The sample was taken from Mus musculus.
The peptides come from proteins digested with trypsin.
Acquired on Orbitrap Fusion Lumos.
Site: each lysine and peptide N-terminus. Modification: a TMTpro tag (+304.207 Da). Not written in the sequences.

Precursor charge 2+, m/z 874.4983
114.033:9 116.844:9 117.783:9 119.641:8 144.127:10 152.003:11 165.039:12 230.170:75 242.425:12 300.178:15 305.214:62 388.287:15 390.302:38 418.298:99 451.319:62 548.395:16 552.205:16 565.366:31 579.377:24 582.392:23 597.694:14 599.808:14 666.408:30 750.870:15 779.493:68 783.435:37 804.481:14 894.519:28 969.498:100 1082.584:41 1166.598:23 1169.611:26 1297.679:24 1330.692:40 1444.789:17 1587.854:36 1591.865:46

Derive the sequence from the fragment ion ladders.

The precursor at m/z 874.4983 with charge 2+ has a neutral mass of 1746.982 Da.

y ions in order from the C-terminus, measured from water plus a proton (19.018):
y1 451.319: +432.301 = K(+304.21)
y2 579.377: +128.058 = Q
y3 666.408: +87.031 = S
y4 779.493: +113.085 = L/I
y5 894.519: +115.026 = D
y ion 1330.692: +436.173 = a stretch that the mass alone does not identify
From: last y ion; to: whole peptide (MH+); difference: 417.30 = L/I with the terminal +304.21

Series: b; read from: N-terminus; start: a proton (1.007):
b1 418.298: +417.291 = L/I with the terminal +304.21
b ion 969.498: +551.200 = a stretch that the mass alone does not identify
b ion 1082.584: +113.086 = L/I
b ion 1169.611: +87.027 = S
b ion 1297.679: +128.068 = Q
Final b -> MH+ less water: 432.30 = K(+304.21)

Sequence with mass gaps: L[436.173 Da]DLSQK. Leu and Ile weigh the same, so both are written L.

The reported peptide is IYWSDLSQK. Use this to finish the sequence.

436.173 = YWS (calculated 436.175)
The peptide's calculated mass is 1746.980 Da.

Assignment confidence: 99%
Assigned peaks: 451.319 y(1), 579.377 y(2), 666.408 y(3), 779.493 y(4), 894.519 y(5), 1330.692 y(8), 418.298 b(1), 969.498 b(5), 1082.584 b(6), 1169.611 b(7), 1297.679 b(8), 390.302 a(1), 552.205 internal YWSD, 305.214 tag ion